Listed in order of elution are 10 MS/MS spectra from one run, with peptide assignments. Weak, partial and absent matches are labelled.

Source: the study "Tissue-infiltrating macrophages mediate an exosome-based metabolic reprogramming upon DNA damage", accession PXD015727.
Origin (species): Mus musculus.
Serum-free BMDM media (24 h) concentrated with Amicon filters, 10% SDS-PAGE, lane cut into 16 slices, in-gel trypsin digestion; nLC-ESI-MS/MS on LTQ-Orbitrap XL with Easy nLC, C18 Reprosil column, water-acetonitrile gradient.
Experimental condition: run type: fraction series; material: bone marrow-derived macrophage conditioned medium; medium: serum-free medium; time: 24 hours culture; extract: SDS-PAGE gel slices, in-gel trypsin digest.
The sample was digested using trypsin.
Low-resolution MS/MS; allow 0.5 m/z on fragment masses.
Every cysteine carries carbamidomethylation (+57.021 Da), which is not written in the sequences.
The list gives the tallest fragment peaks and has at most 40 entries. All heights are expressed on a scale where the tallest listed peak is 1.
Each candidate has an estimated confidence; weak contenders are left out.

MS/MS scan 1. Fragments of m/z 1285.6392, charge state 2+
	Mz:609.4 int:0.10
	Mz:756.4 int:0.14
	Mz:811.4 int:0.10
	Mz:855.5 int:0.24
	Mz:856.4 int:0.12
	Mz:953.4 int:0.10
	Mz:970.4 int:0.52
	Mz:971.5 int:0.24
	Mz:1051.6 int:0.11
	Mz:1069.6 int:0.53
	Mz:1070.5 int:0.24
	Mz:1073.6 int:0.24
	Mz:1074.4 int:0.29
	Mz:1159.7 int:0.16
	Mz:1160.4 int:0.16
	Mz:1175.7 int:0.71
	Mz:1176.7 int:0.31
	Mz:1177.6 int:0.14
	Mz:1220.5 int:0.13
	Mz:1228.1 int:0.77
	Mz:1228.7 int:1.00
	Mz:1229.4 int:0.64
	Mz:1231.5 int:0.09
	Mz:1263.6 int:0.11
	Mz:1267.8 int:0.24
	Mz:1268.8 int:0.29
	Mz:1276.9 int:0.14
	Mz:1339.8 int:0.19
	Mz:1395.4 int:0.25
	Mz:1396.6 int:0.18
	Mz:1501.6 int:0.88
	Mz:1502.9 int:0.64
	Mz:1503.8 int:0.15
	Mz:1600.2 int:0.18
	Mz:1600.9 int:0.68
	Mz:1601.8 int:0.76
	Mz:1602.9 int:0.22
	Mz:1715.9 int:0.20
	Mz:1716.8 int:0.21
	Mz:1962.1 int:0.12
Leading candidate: DHGDLAFVDVPNDSSFQIVKNPR
Match probability: 90%
Next best: none close
PTMs: none
Cleavages seen: 9 of 22
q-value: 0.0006
Fragment assignments: y13 (1501.6), y22 2+ (1228.1), y14 isotope (1601.8), y10 (1175.7), y14 (1600.9), b10 (1069.6), b9 (970.4), y10 isotope (1176.7), b9 isotope (971.5), y19 2+ (1073.6), b8 (855.5), b10 isotope (1070.5), y15 (1715.9), y21 2+ (1159.7), prec-H2O 2+ (1276.9), b7 (756.4), y17 (1962.1), b8 isotope (856.4), b10-H2O (1051.6), b12-NH3 (1263.6), b9-NH3 (953.4), b6 (609.4)

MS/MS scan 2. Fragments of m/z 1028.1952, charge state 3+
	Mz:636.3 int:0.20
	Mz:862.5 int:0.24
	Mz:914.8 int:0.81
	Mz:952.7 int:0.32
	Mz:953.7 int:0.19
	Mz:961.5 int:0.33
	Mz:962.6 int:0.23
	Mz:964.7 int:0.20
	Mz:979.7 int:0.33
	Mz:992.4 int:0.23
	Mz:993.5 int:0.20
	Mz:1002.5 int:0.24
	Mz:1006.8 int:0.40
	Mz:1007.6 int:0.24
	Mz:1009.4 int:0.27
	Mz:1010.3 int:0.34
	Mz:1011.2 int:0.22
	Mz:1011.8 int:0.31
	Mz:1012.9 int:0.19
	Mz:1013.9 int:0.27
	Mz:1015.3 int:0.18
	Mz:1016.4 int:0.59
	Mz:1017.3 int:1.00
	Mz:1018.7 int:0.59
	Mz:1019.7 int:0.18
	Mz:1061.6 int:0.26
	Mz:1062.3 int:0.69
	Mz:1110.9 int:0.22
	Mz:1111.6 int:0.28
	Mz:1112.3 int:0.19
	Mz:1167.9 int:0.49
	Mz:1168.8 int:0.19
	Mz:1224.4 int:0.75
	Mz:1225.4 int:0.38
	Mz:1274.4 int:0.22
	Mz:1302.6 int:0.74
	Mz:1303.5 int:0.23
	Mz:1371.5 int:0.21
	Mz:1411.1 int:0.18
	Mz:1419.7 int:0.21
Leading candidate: NLDHGVLLVGYGYEGTDSNKNKYWLVK
Match probability: 90%
Next best: none close
PTMs: none
Cleavages seen: 8 of 26
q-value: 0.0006
Fragment assignments: y21 2+ (1224.4), y23 2+ (1302.6), b10 (1018.7), y20 2+ (1167.9), b26 3+ (979.7), b9 (961.5), y25 3+ (952.7), y18 2+ or y8-NH3 (1061.6), b8 (862.5), b9 isotope (962.6), y19 2+ (1110.9), b6 (636.3), b10 isotope (1019.7)

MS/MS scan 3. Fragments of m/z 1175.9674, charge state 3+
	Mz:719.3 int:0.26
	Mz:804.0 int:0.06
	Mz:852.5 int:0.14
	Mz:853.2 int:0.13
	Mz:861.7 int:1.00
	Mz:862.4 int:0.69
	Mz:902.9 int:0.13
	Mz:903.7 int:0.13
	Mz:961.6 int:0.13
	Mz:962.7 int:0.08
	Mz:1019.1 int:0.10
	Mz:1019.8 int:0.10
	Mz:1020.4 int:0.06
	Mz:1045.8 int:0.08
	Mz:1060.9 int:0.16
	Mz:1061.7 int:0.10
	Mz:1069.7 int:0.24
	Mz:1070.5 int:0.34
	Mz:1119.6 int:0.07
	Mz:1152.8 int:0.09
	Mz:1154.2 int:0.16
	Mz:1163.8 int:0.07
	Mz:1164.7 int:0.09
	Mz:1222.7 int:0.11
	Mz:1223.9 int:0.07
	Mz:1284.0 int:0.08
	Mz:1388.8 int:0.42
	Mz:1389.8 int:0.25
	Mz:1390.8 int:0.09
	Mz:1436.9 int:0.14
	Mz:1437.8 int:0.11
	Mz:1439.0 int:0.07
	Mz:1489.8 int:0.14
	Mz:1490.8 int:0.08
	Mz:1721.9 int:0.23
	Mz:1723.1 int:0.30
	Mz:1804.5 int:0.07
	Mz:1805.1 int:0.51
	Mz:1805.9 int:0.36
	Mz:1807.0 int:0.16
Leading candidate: KKRPIHLSFDVDGLDPAFTPATGTPVLGGLSYR
Match probability: 90%
Next best: none close
PTMs: none
Cleavages seen: 9 of 32
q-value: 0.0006
Fragment assignments: b15 2+ (861.7), y18 (1805.1), y14 (1388.8), b15 isotope (1723.1), b12 2+ (719.3), y14 isotope (1389.8), b19 2+ (1069.7), b15 (1721.9), b19-H2O 2+ (1060.9), y15 (1489.8), b12 (1436.9), y9 (961.6), y18 2+ (902.9), b10 (1222.7), b18 2+ (1019.1), y23 2+ (1152.8), y25 2+ (1284.0), y15 isotope (1490.8), y9 isotope (962.7), y21 2+ (1045.8), b10 isotope (1223.9), y11 (1119.6), b14 2+ (804.0)

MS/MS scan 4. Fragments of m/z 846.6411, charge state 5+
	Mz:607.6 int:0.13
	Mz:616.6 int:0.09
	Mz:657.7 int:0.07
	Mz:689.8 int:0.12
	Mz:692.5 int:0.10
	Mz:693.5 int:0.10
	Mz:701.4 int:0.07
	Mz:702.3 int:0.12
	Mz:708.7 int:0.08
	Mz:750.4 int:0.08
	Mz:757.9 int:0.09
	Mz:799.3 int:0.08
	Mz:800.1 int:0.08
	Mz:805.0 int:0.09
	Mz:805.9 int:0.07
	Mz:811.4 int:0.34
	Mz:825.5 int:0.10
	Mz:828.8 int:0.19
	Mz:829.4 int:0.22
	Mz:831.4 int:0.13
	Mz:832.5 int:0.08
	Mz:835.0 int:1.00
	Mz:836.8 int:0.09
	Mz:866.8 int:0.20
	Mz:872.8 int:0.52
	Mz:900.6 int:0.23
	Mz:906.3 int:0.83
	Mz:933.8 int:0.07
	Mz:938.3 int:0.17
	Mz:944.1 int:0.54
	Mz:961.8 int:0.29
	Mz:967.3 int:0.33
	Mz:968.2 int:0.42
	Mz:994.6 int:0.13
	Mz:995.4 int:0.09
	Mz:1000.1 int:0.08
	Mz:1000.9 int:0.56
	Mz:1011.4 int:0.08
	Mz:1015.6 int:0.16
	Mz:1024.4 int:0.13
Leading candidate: TAEEVKSTVNTAVALTLACFGTQREGNHKPGTDYLKPPK
Match probability: 60%
Next best: none close
Fragment assignments: y26 3+ (967.3), b18 2+ (900.6), b8-NH3 (829.4), b12 2+ (616.6), b14 2+ (701.4)

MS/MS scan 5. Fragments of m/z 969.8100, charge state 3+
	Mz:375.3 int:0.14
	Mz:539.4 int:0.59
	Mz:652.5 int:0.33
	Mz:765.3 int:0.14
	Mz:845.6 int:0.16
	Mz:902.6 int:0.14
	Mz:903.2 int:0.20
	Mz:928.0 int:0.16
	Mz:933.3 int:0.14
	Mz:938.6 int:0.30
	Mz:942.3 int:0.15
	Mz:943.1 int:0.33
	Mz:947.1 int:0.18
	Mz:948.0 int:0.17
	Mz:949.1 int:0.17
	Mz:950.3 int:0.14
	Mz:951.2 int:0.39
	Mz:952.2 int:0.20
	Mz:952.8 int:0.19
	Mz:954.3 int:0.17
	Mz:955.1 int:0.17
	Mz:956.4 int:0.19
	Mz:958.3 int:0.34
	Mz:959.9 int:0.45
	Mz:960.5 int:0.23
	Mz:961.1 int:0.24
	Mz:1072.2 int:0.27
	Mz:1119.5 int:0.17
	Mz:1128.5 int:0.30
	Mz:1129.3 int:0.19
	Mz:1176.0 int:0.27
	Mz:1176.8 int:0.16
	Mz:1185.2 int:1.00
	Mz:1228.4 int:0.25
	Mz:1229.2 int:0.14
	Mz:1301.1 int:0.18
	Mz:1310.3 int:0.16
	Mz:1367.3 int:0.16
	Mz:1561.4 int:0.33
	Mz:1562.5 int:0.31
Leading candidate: IAENLKVFDFEVSSEDM(+15.99)ATLLSYNR
Match probability: 90%
Next best: none close
PTMs: oxidation on M17
Cleavages seen: 6 of 24
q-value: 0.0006
Fragment assignments: b21 2+ (1185.2), y4 (539.4), y5 (652.5), b20 2+ (1128.5), b19 2+ (1072.2), b22 2+ (1228.4), b23-H2O 2+ (1301.1), b20-H2O 2+ (1119.5), b23 2+ (1310.3), b24 2+ (1367.3), y6 (765.3)

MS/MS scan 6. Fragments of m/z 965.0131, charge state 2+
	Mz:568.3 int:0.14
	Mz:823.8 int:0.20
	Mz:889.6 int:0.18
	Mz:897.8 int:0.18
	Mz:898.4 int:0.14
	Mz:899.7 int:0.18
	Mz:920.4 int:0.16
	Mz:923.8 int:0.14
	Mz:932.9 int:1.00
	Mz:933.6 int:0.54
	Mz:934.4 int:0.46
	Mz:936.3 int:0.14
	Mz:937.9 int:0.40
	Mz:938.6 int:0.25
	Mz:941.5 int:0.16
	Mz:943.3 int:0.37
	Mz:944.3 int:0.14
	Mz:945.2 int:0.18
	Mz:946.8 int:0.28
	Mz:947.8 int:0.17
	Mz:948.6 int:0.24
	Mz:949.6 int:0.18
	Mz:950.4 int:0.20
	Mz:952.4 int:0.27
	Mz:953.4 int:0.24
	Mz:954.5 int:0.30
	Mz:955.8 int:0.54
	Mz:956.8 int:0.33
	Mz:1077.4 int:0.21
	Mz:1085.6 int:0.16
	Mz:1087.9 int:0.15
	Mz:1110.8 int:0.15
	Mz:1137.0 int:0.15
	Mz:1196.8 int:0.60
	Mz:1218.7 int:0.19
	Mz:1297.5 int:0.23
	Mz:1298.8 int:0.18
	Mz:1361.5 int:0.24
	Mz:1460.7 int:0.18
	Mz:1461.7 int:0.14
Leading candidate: LGIGKVM(+15.99)EETFSYLLGR
Match probability: 90%
Next best: none close
PTMs: oxidation on M7
Cleavages seen: 4 of 16
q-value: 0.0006
Fragment assignments: prec-H2O 2+ (955.8), y11 (1361.5), y14 2+ (823.8), y12 (1460.7), y9 (1085.6), b6 (568.3), y12 isotope (1461.7)

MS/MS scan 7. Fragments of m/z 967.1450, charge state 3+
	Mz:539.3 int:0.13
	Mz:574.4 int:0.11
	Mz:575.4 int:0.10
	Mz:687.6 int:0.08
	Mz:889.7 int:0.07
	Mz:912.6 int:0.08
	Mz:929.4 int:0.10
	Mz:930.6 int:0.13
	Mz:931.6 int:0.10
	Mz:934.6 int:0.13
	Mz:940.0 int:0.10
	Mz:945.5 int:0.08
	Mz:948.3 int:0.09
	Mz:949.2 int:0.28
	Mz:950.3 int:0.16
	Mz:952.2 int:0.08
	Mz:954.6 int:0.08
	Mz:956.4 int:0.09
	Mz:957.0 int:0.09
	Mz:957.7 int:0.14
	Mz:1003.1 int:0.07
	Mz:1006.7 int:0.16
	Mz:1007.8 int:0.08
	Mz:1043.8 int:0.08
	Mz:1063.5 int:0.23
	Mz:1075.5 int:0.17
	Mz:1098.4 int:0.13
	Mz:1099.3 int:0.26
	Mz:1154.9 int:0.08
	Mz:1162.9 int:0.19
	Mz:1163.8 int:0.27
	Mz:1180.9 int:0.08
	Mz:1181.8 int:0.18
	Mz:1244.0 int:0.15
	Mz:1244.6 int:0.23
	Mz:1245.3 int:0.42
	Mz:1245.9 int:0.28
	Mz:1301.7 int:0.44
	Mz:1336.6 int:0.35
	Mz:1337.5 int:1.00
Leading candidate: VKALYEALDLQSAFFKYEEDSYNR
Match probability: 90%
Next best: none close
PTMs: none
Cleavages seen: 8 of 23
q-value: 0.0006
Fragment assignments: y22 2+ (1336.6), y15 2+ (949.2), y17 2+ (1063.5), y20 2+ or b11 (1244.6), y19 2+ (1162.9), y8 (1075.5), y16 2+ (1006.7), y4 (539.3), y15-H2O 2+ (940.0), b6-NH3 (687.6), y7 (912.6)

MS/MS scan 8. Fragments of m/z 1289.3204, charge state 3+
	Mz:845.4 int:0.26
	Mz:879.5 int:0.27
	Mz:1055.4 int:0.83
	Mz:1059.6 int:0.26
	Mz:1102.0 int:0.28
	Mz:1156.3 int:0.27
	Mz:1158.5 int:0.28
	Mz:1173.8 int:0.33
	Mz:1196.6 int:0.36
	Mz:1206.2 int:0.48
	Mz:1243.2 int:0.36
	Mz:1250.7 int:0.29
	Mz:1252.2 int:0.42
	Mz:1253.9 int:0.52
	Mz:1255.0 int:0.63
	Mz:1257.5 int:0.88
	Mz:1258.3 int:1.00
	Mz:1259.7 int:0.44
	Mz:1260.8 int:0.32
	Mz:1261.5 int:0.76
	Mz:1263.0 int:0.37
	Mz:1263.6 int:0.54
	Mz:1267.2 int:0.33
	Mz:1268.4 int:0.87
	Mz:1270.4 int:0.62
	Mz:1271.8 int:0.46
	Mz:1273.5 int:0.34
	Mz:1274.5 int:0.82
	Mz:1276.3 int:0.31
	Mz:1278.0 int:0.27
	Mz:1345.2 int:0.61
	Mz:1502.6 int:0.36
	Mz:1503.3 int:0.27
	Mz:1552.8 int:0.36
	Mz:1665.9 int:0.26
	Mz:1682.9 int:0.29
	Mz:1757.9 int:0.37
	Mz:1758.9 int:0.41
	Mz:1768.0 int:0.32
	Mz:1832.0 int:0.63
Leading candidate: M(+15.99)IHTPDADLDVTNILQADEPTTLATNTLDLNSVLGK
Match probability: 90%
Next best: none close
PTMs: oxidation on M1
Cleavages seen: 9 of 35
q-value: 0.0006
Fragment assignments: b19 2+ (1055.4), y12 (1274.5), b23 2+ (1261.5), b34 2+ (1832.0), y17 isotope (1758.9), y17 (1757.9), b14 (1552.8), y11 (1173.8), y11-NH3 (1156.3), y17 2+ (879.5), y8 (845.4), y10 (1059.6), b15 (1665.9)

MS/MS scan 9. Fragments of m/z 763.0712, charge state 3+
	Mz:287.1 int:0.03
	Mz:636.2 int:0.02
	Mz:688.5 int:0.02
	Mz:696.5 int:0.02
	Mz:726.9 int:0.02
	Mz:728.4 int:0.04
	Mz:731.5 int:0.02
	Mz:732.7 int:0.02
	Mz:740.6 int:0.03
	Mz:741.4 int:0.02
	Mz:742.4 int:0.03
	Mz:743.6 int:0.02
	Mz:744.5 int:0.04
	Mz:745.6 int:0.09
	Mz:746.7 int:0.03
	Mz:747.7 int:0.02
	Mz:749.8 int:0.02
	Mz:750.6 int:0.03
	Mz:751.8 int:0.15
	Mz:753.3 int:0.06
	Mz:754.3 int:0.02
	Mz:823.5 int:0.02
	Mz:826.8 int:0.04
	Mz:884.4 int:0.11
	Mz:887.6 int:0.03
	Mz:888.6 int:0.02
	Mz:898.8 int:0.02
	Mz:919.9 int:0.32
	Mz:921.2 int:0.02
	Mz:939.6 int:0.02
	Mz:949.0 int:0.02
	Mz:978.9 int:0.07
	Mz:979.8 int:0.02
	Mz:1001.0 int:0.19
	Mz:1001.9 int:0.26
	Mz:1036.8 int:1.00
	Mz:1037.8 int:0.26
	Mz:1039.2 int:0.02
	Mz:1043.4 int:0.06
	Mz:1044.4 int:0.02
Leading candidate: SQAYADYIGFILTLNEGVKGK
Match probability: 90%
Next best: none close
PTMs: none
Cleavages seen: 4 of 20
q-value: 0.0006
Fragment assignments: y19 2+ (1036.8), y17 2+ or b17-H2O 2+ (919.9), y18 2+ (1001.0), y16 2+ or a8 (884.4), b3 (287.1), b6 (636.2), y7 (731.5)

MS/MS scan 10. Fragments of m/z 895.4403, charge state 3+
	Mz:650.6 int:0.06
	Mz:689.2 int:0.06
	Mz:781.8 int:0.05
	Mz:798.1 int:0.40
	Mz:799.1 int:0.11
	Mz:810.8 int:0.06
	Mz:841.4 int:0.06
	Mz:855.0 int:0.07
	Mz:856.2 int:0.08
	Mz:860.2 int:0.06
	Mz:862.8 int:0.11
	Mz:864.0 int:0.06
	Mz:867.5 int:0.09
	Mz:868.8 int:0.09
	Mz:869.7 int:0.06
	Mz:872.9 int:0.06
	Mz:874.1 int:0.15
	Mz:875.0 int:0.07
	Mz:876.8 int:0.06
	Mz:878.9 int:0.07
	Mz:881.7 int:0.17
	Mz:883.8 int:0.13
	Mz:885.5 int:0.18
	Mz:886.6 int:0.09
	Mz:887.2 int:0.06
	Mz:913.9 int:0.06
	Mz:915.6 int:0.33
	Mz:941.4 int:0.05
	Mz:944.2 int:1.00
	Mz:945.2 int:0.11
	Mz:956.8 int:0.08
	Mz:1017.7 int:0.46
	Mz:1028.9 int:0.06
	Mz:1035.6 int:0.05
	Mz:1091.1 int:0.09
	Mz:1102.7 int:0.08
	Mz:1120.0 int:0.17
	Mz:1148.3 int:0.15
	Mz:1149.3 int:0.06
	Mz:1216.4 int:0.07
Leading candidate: (+42.01)-SFLGGFFGPICEIDVALNDGETRK
Match probability: 90%
Next best: none close
PTMs: acetylation on the N-terminus
Cleavages seen: 8 of 23
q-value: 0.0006
Fragment assignments: y17 2+ (944.2), y18 2+ (1017.7), b7 (798.1), y16 2+ (915.6), y20 2+ (1120.0), y21 2+ (1148.3), b7 isotope (799.1), y19 2+ (1091.1), b16 2+ (876.8), b15 2+ (841.4)